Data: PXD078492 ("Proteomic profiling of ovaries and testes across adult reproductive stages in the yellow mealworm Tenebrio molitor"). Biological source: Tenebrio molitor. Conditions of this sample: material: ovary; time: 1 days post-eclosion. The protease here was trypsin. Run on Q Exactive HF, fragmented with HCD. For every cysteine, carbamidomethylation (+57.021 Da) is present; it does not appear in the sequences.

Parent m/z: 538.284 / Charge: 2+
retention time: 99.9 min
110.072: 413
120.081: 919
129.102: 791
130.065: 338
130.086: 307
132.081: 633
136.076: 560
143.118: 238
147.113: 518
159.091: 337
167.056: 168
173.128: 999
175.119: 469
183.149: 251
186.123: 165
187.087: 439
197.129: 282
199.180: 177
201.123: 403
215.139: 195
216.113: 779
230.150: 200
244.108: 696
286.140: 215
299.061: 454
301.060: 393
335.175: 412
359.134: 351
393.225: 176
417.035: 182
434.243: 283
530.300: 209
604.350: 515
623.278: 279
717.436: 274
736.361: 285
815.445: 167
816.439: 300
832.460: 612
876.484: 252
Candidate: GWDIGLVGMK, probability 0.99
PTMs: none
Matched intensity: 40%
Protein: peptidylprolyl isomerase (GEV33_012544, A0A8J6LEY9)
Fragment assignments: 129.102 y1-H2O, 216.113 a2, 244.108 b2, 832.460 y8, 147.113 y1, 604.350 y6, 335.175 y3, 359.134 b3, 159.091 imm(W), 130.086 y1-NH3, 434.243 y4, 717.436 y7, 286.140 internal-DIG, 530.300 y5-NH3